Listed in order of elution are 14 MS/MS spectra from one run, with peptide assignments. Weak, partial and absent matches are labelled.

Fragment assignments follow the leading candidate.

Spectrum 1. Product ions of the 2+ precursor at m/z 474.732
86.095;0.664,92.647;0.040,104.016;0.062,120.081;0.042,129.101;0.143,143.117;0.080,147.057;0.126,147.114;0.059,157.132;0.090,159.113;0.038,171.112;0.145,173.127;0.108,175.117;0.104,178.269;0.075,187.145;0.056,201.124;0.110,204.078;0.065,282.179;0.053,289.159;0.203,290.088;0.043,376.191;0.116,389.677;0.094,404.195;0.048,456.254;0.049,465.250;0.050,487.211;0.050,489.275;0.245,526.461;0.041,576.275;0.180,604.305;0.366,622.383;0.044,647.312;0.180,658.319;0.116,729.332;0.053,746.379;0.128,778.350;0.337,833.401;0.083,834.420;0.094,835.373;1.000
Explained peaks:
ion	m/z
y1 +R	175.117
y3 +NS	376.191
y4 +I	489.275
y5 +D	604.305
y6 +C[+71.0371]	778.350
y6 2+	389.677
y7 +G	835.373
b2 +IG	171.112
a2	143.117
immonium L/I	86.095
Best candidate: IGC[+71.0371]DINSR (0.90)

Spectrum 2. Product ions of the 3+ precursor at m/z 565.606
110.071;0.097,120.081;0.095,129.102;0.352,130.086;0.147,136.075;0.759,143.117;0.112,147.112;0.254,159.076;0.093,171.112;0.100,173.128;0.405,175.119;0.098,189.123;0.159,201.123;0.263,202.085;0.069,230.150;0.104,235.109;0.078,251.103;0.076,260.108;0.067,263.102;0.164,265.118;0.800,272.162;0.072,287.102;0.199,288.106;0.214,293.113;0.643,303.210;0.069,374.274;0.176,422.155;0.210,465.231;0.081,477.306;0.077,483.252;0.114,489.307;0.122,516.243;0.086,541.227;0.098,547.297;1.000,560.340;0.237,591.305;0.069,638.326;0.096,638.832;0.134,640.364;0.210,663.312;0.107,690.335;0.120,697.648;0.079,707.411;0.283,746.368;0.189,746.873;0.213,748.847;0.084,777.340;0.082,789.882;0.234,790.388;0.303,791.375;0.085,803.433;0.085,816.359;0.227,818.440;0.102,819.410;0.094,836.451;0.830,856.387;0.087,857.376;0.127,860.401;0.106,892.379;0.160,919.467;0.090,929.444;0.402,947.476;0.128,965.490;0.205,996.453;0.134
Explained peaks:
ion	m/z
y1 +K	147.112
y4 +TTK	477.306
y5 +Y	640.364
y6 +Y	803.433
b5	516.243
b6 +F	663.312
b7 +N	777.340
b8 +D	892.379
y1-H2O	129.102
y1-NH3	130.086
y4-H2O 2+	230.150
immonium F	120.081
immonium Y	136.075
Best candidate: KASDNFNDYYTTKK (0.99)
Elemental formula: C75H111N19O26
Intensity explained: 20%

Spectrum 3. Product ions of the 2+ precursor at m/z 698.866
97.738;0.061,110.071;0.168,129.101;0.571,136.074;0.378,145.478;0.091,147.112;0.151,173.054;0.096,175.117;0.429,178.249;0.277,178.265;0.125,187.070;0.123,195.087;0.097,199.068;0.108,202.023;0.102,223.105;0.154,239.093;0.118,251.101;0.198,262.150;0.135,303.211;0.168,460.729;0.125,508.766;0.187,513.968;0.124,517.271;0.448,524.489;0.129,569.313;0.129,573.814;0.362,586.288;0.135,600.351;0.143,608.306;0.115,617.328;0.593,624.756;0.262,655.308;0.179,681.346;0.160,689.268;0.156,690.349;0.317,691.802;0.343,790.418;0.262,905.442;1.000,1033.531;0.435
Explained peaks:
ion	m/z
y1 +R	175.117
y2 +K	303.211
y6	790.418
y7 +D	905.442
y8 +K	1033.531
y8 2+	517.271
y9 2+ +L	573.814
y10 2+ +S	617.328
b2 +YS	251.101
a2	223.105
prec-NH3 2+	690.349
immonium Y	136.074
Best candidate: YSLKDNEIMKR (0.99)
Elemental formula: C60H101N17O19S
Intensity explained: 52%

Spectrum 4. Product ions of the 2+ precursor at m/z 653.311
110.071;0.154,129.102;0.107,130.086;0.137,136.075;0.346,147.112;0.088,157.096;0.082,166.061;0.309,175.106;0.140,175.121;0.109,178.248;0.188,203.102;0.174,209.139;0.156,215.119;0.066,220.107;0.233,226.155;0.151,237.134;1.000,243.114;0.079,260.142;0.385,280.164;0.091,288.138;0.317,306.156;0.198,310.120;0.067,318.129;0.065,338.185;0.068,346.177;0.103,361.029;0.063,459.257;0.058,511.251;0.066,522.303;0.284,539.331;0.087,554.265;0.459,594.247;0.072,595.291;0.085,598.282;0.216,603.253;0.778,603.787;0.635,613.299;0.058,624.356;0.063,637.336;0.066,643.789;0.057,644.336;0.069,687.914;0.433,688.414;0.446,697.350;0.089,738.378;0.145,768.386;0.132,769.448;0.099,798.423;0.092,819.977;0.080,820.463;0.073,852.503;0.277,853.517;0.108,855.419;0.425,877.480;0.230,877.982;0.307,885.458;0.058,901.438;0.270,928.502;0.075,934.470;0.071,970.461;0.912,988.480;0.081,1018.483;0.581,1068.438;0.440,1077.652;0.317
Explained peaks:
ion	m/z
y1 +K	147.112
y4 +NYS	511.251
y5 +S	598.282
y6 +V	697.350
y7 +A	768.386
y8 +S	855.419
y9 +Y	1018.483
b2 +LC[+71.0371]	288.138
y1-H2O	129.102
y1-NH3	130.086
a2	260.142
immonium Y	136.075
Best candidate: LC[+71.0371]YSAVSNYSK (0.90)

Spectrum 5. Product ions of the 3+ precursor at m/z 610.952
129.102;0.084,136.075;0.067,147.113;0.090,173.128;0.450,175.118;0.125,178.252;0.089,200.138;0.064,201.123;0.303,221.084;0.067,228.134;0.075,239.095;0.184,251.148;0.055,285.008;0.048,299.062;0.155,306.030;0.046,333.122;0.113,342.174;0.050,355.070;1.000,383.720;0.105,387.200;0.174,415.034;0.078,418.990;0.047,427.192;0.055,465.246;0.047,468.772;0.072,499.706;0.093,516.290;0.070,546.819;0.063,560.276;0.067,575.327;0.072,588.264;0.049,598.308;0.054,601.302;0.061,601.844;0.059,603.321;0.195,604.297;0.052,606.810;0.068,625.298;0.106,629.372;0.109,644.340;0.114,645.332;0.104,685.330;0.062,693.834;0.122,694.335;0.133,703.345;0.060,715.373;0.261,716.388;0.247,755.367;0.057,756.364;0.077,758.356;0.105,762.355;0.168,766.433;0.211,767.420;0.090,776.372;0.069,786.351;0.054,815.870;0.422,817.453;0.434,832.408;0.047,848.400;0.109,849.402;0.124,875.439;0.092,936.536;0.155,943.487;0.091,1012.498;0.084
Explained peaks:
ion	m/z
y1 +R	175.118
y5	625.298
y6 +H	762.355
y7 +L	875.439
y8 +H	1012.498
y10 2+ +SL	606.810
y11 2+ +C[+71.0371]	693.834
y12 2+ +E	758.356
y13 2+ +D	815.870
b2 +SL	201.123
y3-H2O	387.200
a2	173.128
immonium Y	136.075
y11 2+ M+1	694.335
Best candidate: SLDEC[+71.0371]SLHLHGYTER (0.90)

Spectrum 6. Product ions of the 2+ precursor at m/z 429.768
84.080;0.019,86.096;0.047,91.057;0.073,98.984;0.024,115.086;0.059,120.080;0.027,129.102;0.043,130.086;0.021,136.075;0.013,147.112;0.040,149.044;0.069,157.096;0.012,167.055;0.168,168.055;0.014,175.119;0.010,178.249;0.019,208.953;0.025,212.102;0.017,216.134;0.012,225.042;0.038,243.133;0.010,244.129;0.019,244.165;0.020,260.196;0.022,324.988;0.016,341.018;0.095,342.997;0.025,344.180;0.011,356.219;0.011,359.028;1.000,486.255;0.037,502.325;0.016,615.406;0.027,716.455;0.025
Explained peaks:
ion	m/z
y1 +K	147.112
y2 +I	260.196
y4 +LE	502.325
y5 +L	615.406
b2 +KD	244.129
y1-H2O	129.102
y1-NH3	130.086
a2	216.134
immonium K-NH3	84.080
immonium L/I	86.096
Best candidate: KDLLEIK (0.35); KDIELLK (0.10); KDLELLK (0.10); KDLEILK (0.10); something unlisted (0.35)

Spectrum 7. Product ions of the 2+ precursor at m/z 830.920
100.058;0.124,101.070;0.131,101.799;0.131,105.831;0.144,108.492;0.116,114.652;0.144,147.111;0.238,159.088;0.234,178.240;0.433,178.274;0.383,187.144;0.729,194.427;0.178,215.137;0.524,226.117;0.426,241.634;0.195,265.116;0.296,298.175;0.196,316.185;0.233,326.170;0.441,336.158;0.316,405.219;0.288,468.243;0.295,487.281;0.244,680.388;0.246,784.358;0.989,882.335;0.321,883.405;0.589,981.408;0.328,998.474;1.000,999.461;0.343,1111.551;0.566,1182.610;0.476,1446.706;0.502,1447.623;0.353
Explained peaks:
ion	m/z
y1 +K	147.111
y8	998.474
y9 +I	1111.551
y10 +A	1182.610
y12 +TY	1446.706
b2 +TI	215.137
b3 +T	316.185
b3-H2O	298.175
a2	187.144
Best candidate: TITYAIGENHDLWK (0.90)
Elemental formula: C76H113N19O23
Intensity explained: 37%

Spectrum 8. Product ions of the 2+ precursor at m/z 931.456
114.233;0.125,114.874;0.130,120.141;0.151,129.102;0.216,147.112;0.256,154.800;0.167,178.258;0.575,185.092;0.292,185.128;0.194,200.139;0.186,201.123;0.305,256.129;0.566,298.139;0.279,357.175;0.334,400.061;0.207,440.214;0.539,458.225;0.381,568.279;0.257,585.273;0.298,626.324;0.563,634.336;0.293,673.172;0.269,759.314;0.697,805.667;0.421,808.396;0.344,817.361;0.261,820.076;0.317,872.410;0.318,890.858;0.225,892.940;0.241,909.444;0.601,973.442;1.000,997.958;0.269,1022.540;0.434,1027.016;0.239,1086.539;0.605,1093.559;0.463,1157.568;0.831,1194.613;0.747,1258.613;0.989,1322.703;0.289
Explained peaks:
ion	m/z
y1 +K	147.112
y5	585.273
y6 +C[+71.0371]	759.314
y7 +L	872.410
y8 +T	973.442
y9 +L	1086.539
y10 +A	1157.568
y11 +T	1258.613
y1-H2O	129.102
y7-CH4SO	808.396
y8-CH4SO	909.444
y11-CH4SO	1194.613
b3-H2O	256.129
b4-H2O	357.175
b5-H2O	458.225
Best candidate: SSVTTQTALTLC[+71.0371]SM[+15.9949]GFK (0.90)

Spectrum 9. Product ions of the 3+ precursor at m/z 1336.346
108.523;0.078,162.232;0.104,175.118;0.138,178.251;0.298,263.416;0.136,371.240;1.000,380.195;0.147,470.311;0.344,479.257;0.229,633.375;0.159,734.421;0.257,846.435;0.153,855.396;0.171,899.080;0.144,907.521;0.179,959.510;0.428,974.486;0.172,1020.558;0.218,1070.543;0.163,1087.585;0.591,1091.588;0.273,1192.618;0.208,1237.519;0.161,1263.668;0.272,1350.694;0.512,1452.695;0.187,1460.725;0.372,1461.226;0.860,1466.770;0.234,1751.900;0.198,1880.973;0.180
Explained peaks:
ion	m/z
y1 +R	175.118
y3 +PV	371.240
y4 +V	470.311
y5 +Y	633.375
y6 +T	734.421
y9 +NTA	1020.558
y10 +A	1091.588
y11 +T	1192.618
y12 +A	1263.668
y13 +S	1350.694
y18	1751.900
y29 2+	1460.725
b9	959.510
b10 +Q	1087.585
b14	1466.770
b10-NH3	1070.543
internal PPNA	380.195
y29 2+ M+1	1461.226
Best candidate: IPVAQTSYVQPPNAPSYQSVQGGSSISATANTATYVPVR (0.90)
Elemental formula: C176H276N48O59
Intensity explained: 74%

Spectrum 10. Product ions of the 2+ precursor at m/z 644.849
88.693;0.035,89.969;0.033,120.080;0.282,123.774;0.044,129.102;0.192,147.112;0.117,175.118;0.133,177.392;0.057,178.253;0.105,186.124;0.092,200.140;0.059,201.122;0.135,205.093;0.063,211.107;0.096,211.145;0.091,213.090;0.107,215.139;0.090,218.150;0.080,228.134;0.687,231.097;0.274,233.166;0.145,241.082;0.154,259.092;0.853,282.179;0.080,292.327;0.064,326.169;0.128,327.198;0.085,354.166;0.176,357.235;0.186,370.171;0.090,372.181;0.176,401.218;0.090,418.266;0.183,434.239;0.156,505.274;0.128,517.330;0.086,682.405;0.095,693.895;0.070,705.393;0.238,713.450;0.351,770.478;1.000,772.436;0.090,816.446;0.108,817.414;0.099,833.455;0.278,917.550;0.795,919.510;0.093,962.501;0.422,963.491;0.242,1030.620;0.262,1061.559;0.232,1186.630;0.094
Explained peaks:
ion	m/z
y1 +K	147.112
y3 +C[+71.0371]L	434.239
y4 +A	505.274
y6 +SL	705.393
y7 +Q	833.455
y8 +E	962.501
y9 +V	1061.559
b2 +LN	228.134
b3 +V	327.198
y1-H2O	129.102
b2-NH3	211.107
a2	200.140
Best candidate: LNVEQSLAC[+71.0371]LK (0.90)
Likely also present: EEIFGPVVTVAK, 2+, precursor 644.86. Ions: y2 218.150, b2 259.092, y4 418.266, y5 517.330, y7 713.450, y8 770.478, y10 1030.620

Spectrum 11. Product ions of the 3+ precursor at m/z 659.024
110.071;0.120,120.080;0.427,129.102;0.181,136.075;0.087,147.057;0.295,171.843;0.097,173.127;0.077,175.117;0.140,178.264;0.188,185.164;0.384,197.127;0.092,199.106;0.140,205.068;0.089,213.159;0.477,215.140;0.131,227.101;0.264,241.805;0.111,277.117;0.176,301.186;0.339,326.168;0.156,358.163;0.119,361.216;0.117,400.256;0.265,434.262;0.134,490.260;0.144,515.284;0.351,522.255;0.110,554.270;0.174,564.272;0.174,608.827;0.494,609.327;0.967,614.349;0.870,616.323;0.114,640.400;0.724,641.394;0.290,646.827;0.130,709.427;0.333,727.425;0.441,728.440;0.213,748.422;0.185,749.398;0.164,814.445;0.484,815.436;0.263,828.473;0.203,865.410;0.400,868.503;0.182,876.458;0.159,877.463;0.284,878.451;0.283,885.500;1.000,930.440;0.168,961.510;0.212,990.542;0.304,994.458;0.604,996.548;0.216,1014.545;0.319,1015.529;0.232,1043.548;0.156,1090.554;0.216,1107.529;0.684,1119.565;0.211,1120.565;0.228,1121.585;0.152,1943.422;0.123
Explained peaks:
ion	m/z
y3 +GPK	301.186
y4 +V	400.256
y5 +D	515.284
y6 +V	614.349
y7 +I	727.425
y8 +T	828.473
y9 +G	885.500
y10 +E	1014.545
y17 3+	616.323
b6	640.400
b7 +C[+71.0371]	814.445
b8 +F	961.510
b9 +E	1090.554
y1-H2O	129.102
y7-H2O	709.427
immonium F	120.080
Best candidate: KPLSTIC[+71.0371]FEGTIVDVGPK (0.90)

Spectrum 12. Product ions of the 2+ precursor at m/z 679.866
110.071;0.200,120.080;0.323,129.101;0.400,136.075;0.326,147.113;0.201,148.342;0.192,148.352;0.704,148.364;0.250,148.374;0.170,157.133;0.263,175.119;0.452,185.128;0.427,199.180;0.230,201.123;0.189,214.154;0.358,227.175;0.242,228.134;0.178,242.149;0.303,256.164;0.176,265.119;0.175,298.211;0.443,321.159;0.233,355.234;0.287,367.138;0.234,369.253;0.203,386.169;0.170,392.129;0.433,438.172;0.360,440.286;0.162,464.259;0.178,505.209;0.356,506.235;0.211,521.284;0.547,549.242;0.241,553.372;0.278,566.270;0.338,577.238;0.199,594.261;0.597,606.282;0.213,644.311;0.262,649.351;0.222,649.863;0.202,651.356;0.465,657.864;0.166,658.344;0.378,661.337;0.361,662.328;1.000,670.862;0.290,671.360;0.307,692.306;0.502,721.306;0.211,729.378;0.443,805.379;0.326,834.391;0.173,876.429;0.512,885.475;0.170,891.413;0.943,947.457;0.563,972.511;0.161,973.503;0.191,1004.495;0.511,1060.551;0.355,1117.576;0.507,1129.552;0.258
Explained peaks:
ion	m/z
y1 +R	175.119
y4 +YMH	606.282
y5 +D	721.306
y6 +L	834.391
y7 +G	891.413
y8 +L	1004.495
y9 +L	1117.576
b2 +QL	242.149
b3 +L	355.234
a2	214.154
prec-H2O 2+	670.862
immonium H	110.071
immonium Y	136.075
prec-H2O 2+ M+1	671.360
Best candidate: QLLLGLDYMHR (0.99)
Elemental formula: C61H99N17O16S
Intensity explained: 24%

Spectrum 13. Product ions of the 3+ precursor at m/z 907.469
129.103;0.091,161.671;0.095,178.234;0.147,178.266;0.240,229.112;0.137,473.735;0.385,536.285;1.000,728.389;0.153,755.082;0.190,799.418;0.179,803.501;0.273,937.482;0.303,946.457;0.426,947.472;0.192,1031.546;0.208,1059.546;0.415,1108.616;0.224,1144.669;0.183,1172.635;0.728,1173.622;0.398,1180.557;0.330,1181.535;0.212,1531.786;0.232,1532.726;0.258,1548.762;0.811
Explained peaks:
ion	m/z
y4	536.285
y8	937.482
y10 +NE	1180.557
y14	1548.762
b6	728.389
b7 +A	799.418
b8 +M[Oxidation]	946.457
b8 2+	473.735
b9 +L	1059.546
b10 +L	1172.635
a9	1031.546
Best candidate: LRDTLEAM[Oxidation]LLPASLNENSSIPYTR (0.90)
Elemental formula: C117H194N32O40S
Intensity explained: 63%

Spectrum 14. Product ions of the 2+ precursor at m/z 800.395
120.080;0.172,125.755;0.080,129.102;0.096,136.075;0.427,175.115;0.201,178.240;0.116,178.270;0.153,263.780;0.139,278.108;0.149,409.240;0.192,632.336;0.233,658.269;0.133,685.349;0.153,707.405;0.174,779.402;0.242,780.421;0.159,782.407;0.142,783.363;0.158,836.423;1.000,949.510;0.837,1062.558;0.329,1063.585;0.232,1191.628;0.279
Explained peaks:
ion	m/z
y1 +R	175.115
y5	632.336
y6 +F	779.402
y7 +G	836.423
y8 +I	949.510
y10 +EI	1191.628
b3 +GGY	278.108
immonium F	120.080
immonium Y	136.075
Best candidate: GGYMEIIGFSQEIR (0.99)
Elemental formula: C71H110N18O22S
Intensity explained: 61%

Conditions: Sample details: organism: Saccharomyces cerevisiae. enzyme=trypsin. These are HCD spectra.